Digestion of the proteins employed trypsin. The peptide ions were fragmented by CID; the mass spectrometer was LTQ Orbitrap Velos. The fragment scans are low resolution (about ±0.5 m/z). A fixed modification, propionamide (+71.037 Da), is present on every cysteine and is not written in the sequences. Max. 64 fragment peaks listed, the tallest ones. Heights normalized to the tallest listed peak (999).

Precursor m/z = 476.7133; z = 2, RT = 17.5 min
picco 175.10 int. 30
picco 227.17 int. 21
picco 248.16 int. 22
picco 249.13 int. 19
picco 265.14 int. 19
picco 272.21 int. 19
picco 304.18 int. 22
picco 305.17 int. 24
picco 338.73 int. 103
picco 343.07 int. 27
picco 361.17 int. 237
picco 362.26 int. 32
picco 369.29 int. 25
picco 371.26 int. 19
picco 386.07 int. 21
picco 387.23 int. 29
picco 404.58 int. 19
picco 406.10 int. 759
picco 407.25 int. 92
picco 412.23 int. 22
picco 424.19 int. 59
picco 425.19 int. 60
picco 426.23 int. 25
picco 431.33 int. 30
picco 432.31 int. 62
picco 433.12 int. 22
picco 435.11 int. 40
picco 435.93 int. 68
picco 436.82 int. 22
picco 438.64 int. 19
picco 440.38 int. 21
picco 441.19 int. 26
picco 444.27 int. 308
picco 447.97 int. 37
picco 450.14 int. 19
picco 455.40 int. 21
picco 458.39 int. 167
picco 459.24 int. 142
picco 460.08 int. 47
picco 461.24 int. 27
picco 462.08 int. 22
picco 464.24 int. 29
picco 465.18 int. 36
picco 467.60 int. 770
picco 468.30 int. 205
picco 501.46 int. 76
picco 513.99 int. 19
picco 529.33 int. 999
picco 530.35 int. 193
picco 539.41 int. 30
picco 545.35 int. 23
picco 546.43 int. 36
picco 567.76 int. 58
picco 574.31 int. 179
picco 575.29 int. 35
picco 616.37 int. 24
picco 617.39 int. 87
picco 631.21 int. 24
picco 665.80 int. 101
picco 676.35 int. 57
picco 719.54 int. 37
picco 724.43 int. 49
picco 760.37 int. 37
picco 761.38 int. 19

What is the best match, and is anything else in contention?
EFM[+15.9949]PAGER
Certainty: 99%

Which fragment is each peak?
175.10 → y1
304.18 → y2
338.73 → y6^2+
361.17 → y3
362.26 → y3 iso1
406.10 → b3-H2O
407.25 → b3-H2O iso1
424.19 → b3
432.31 → y4
433.12 → y4 iso1
467.60 → precursor-H2O^2+
529.33 → y5
530.35 → y5 iso1
574.31 → b5-H2O
575.29 → b5-H2O iso1
631.21 → b6-H2O
676.35 → y6
760.37 → b7-H2O
761.38 → b7-H2O iso1